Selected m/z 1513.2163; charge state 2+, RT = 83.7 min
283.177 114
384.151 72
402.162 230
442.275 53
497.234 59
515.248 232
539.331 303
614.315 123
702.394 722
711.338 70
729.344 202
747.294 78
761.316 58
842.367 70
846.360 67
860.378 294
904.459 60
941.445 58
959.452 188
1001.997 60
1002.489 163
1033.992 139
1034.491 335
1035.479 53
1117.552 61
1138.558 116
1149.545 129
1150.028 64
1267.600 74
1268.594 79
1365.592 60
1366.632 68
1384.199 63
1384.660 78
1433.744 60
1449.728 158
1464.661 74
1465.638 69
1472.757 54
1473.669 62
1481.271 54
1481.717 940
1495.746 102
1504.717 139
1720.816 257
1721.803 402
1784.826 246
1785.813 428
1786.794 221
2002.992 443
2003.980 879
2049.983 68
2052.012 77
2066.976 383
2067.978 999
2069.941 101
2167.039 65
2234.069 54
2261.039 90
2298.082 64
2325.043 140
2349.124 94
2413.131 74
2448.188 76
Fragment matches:
y6+	702.394
y18+	2066.976
y9-NH3+	1034.491
y5+	539.331
b9+	860.378
y15-CH4SO+	1720.816
b6+	515.248
b5+	402.162
b8+	729.344
b10+	959.452
y18++	1033.992
b7+	614.315
y10+	1138.558
int. PGK	283.177
y11+ M+1	1268.594
y11+	1267.600
b5-H2O+	384.151
b9-H2O+	842.367
b8-H2O+	711.338
y18-CH4SO++	1001.997
y8+	904.459
b6-H2O+	497.234
b10-H2O+	941.445
y4+	442.275
Putative peptide: SGDAAIVDMVPGKPM[Oxidation]C[Propionamide]VESFSDYPPLGR
Chance of being right: 35%
Other contenders: other (prob. 65%)

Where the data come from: Species: Homo sapiens. Conditions of this sample: material: cells; extract: anti-Flag immunoprecipitation. Digestion protease: trypsin. Measured on Q Exactive HF (HCD).